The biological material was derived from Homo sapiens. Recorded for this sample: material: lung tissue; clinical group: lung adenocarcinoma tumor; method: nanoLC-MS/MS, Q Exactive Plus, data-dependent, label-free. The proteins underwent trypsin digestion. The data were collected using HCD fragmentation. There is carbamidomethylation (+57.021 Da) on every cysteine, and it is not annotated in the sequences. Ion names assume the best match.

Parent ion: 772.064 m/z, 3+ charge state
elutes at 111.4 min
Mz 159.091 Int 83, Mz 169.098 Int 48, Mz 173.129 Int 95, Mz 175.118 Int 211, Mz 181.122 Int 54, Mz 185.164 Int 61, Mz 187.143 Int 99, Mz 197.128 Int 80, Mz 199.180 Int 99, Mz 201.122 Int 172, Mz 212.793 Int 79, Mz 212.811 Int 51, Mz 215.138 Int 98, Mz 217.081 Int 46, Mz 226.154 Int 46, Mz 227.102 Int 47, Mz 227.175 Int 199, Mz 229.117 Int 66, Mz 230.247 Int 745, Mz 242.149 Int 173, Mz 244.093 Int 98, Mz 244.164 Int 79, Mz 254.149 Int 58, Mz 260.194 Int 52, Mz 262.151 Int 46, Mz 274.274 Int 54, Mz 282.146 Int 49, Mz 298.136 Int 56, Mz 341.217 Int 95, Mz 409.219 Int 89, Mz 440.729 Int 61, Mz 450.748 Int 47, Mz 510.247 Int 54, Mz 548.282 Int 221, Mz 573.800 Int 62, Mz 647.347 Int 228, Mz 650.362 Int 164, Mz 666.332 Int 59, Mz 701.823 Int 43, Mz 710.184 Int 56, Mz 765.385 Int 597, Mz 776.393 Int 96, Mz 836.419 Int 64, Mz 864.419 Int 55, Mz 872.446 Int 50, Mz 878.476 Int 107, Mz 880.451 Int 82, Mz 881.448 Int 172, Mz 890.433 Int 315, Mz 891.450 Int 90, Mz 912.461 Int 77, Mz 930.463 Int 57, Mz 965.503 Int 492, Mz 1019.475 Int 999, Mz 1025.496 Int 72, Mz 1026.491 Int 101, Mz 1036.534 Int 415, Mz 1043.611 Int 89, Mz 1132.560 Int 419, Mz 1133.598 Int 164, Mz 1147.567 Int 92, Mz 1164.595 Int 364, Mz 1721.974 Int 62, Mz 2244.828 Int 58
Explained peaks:
| m/z | ion |
|---|---|
| 175.118 | y(1) |
| 262.151 | y(2) |
| 409.219 | y(3) |
| 650.362 | y(5) |
| 765.385 | y(6) |
| 878.476 | y(7) |
| 965.503 | y(8) |
| 1036.534 | y(9) |
| 1164.595 | y(10) |
| 1147.567 | y(10)-NH3 |
| 573.800 | y(10)-H2O 2+ |
| 298.136 | b(3)-NH3 |
| 548.282 | b(5)-NH3 |
| 647.347 | b(6)-NH3 |
| 776.393 | b(7)-NH3 |
| 890.433 | b(8)-NH3 |
| 1019.475 | b(9)-NH3 |
| 510.247 | b(9)-NH3 2+ |
| 1132.560 | b(10)-NH3 |
| 666.332 | b(12)-NH3 2+ |
| 173.129 | internal SI-CO |
| 201.122 | internal SI |
| 229.117 | internal VE |
| 242.149 | internal IQ |
| 244.093 | internal EN |
Ranked matches:
1. QSVHIVENEIQASIDQIFSR via the M+1 peak (prob. 60%)
2. Q[Deamidated]SVHIVENEIQASIDQIFSR (prob. 30%)
Deamidation and a 13C precursor both add about 1 Da.
Organism: Homo sapiens
Neutral mass: 2313.170 Da (M+1 peak)